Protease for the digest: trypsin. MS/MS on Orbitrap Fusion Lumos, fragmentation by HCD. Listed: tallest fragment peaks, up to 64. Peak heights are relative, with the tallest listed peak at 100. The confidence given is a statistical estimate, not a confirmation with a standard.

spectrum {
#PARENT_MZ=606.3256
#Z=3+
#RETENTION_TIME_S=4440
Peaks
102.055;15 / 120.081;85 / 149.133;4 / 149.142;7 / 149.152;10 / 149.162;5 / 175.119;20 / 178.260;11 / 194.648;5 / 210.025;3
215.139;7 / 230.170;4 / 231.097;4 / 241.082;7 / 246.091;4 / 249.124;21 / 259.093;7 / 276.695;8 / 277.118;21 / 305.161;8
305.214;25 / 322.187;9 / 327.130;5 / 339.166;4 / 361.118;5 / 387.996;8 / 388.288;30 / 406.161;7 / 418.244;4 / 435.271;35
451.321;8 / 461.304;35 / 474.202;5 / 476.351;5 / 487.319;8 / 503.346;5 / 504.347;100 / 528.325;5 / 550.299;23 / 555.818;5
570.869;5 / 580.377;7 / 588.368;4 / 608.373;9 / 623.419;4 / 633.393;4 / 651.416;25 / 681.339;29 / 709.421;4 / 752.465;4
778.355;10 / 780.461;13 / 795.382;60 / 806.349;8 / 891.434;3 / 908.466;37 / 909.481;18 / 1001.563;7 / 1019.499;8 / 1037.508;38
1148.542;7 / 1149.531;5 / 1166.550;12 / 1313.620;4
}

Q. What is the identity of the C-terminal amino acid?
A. That is arginine (R).

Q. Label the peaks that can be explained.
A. 175.119 y1 +R, 322.187 y2 +F, 435.271 y3 +L, 550.299 y4 +D, 681.339 y5 +M, 795.382 y6 +N, 908.466 y7 +L, 1037.508 y8 +E, 1166.550 y9 +E, 1313.620 y10 +F, 504.347 b2 +AK[TMTpro], 651.416 b3 +F, 780.461 b4 +E, 305.161 y2-NH3, 418.244 y3-NH3, 778.355 y6-NH3, 891.434 y7-NH3, 1019.499 y8-H2O, 1148.542 y9-H2O, 1149.531 y9-NH3, 487.319 b2-NH3, 476.351 a2, 623.419 a3, 752.465 a4, 231.097 int EE-CO, 241.082 int EE-H2O, 246.091 int NM, 249.124 int FE-CO, 259.093 int EE, 277.118 int FE, 361.118 int NMD, 406.161 int FEE, 474.202 int LNMD, 580.377 int K[TMTpro]F, 709.421 int K[TMTpro]FE, 102.055 imm(E), 120.081 imm(F), 305.214 whole tag

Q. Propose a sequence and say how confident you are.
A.
* AK[TMTpro]FEELNMDLFR (99%)

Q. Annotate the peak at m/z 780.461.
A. m/z: 780.461 | Ion: b4 | Description: the first 4 residues (AKFE), charge 1+

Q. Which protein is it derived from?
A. Endoplasmic reticulum chaperone BiP (Hspa5, P20029), residues 326 to 337.

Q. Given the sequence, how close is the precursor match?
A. The calculated m/z is 606.3244, so the error is +2.0 ppm.